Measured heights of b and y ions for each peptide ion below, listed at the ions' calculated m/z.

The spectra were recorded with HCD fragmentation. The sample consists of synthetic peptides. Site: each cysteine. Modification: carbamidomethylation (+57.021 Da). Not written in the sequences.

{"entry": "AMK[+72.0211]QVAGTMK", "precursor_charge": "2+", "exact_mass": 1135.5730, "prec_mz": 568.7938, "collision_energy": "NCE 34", "mz": [147.113,203.085,278.153,379.201,403.201,430.221,436.222,467.755,507.260,531.260,533.275,606.328,630.328,701.365,734.387,934.503,1065.543], "int": [40,24,25,15,51,3,46,33,86,8,8,99,6,3,85,100,3], "label": ["y1","b2","y2","y3","b3","b8++","y4","y8++","y5","b4","y9++","y6","b5","b6","y7","y8","y9"]}

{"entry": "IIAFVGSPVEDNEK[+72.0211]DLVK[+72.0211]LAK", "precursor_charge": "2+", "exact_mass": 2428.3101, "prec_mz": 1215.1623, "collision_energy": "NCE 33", "mz": [147.113,218.150,227.175,298.213,331.234,445.281,531.350,544.349,601.371,630.419,688.403,743.503,858.529,871.465,1058.646,1187.688,1301.731,1416.758,1545.801,1644.869,1741.922,1828.954,1885.975,1985.044], "int": [13,20,66,100,24,27,61,5,4,21,4,28,20,16,20,9,19,20,22,5,53,7,29,5], "label": ["y1","y2","b2","b3","y3","b4","y4","b5","b6","y5","b7","y6","y7","y14++","y8","y9","y10","y11","y12","y13","y14","y15","y16","y17"]}

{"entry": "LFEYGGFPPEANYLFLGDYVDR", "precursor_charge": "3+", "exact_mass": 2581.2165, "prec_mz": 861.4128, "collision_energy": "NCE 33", "mz": [175.119,195.111,261.160,290.146,389.214,390.202,552.278,667.305,667.309,724.326,814.377,837.410,884.931,984.479,1097.563,1137.525,1208.562,1260.626,1322.605,1374.669,1445.706,1485.668,1671.801], "int": [55,5,26,10,19,9,39,17,17,100,14,52,29,79,28,3,3,7,10,5,5,4,5], "label": ["y1","y3++","b2","y2","y3","b3","y4","y5","b6","y6","b7","y7","y15++","y8","y9","b10","b11","y10","b12","y11","y12","b13","y14"]}

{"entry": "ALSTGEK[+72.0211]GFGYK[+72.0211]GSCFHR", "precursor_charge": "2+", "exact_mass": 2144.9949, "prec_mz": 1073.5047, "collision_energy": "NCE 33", "mz": [175.119,185.128,312.178,459.246,763.330,1183.531,1387.621], "int": [100,22,50,22,24,22,22], "label": ["y1","b2","y2","y3","y6","y9","y11"]}

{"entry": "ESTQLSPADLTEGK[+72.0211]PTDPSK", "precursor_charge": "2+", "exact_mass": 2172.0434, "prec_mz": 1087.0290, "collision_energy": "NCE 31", "mz": [147.113,217.082,234.145,318.130,331.198,446.188,559.272,644.325,680.336,807.896,864.439,901.463,921.934,929.421,970.460,1131.553,1244.637,1359.664,1430.701,1527.754,1529.733,1614.786,1626.786,1842.860], "int": [9,25,3,7,48,38,24,100,4,9,6,42,6,11,4,15,11,3,7,94,22,29,3,2], "label": ["y1","b2","y2","b3","y3","b4","b5","y6","y12++","y15++","y16++","y8","b17++","b9","b18++","y10","y11","y12","y13","y14","b14","y15","b15","b17"]}

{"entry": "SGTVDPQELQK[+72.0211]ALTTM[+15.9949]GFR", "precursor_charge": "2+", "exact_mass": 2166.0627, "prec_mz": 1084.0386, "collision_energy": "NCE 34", "mz": [145.061,175.119,246.108,345.177,379.209,460.204,526.244,627.292,685.315,728.340,814.358,841.424,854.440,912.461,927.442,1112.577,1240.635,1353.719,1482.762,1707.873], "int": [5,54,62,7,31,18,16,35,17,72,22,58,20,100,12,69,75,44,43,41], "label": ["b2","y1","b3","b4","y3","b5","y4","y5","b7","y6","b8","y7","y14++","y8","b9","y9","y10","y11","y12","y14"]}